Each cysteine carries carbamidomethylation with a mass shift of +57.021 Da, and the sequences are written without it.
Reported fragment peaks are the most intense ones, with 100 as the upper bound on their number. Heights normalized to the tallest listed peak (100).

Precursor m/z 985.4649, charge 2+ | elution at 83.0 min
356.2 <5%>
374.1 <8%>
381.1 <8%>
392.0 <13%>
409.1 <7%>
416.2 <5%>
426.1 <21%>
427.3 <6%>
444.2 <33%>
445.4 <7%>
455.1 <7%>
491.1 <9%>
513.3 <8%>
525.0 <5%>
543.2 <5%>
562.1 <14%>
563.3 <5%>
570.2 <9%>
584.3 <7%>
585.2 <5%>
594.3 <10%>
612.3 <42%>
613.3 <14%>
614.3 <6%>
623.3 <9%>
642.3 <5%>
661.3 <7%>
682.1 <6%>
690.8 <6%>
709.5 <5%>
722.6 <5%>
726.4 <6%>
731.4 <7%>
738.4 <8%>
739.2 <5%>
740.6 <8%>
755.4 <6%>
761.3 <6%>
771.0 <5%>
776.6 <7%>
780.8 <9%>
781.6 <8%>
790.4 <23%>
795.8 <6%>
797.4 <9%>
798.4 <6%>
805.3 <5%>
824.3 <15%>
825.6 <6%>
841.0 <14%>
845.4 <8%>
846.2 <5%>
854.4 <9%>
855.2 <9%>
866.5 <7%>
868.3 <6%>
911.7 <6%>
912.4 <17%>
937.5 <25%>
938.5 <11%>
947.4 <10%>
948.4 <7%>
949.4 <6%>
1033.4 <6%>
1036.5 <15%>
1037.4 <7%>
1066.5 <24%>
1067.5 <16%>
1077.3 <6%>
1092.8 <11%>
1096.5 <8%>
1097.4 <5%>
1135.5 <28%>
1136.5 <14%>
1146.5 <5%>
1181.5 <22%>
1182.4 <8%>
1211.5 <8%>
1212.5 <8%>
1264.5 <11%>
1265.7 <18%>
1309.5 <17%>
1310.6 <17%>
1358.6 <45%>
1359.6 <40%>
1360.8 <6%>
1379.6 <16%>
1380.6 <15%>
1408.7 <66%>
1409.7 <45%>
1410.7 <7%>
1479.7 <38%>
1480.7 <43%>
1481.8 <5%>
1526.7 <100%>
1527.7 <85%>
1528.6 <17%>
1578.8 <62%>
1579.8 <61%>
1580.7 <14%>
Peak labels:
- 392.0: y3 +EDE
- 491.1: y4 +V
- 562.1: y5 +A
- 661.3: y6 +V
- 1033.4: y9 +EDQ
- 1146.5: y10 +L
- 1358.6: y12 +PD
- 1526.7: y14 +PA
- 444.2: b4
- 612.3: b6 +PA
- 709.5: b7 +P
- 824.3: b8 +D
- 937.5: b9 +L
- 1066.5: b10 +E
- 1181.5: b11 +D
- 1309.5: b12 +Q
- 1408.7: b13 +V
- 1479.7: b14 +A
- 1578.8: b15 +V
- 854.4: b16(2+) +E
- 374.1: y3-18
- 426.1: b4-18
- 594.3: b6-18
- 416.2: a4
- 513.3: a5
- 584.3: a6
- 563.3: y5 M+1
- 613.3: b6 M+1
- 938.5: b9 M+1
- 1067.5: b10 M+1
- 1182.4: b11 M+1
- 1310.6: b12 M+1
- 1359.6: y12 M+1
- 1409.7: b13 M+1
- 1480.7: b14 M+1
- 1527.7: y14 M+1
- 1579.8: b15 M+1
Shortlist:
1. KESVPAPDLEDQVAVEDE - 99%
PTMs: none; Elemental formula: C83H132N20O35; Share of listed intensity explained: 64%; Backbone bonds with an ion: 12 of 17; Protein: Putative protein disulfide-isomerase C1F5.02 (SPAC1F5.02, Q10057); Position in protein: 470-487; Precursor neutral mass: 1968.915 Da

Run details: Sample organism: Schizosaccharomyces pombe OY26. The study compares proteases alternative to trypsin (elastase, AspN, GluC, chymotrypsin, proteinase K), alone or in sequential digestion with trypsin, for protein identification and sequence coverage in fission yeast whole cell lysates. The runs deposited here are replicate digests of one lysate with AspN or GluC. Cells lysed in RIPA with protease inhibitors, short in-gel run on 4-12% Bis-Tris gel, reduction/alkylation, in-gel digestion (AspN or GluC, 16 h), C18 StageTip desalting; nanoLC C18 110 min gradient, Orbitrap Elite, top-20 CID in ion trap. Sample conditions: strain: oy26; material: whole cell lysate; extract: in-gel digest with GluC. Digestion enzyme: Glu-C. For these measurements the instrument was LTQ Orbitrap Elite and fragmentation was done by CID. The fragment scans are low resolution (about ±0.5 m/z).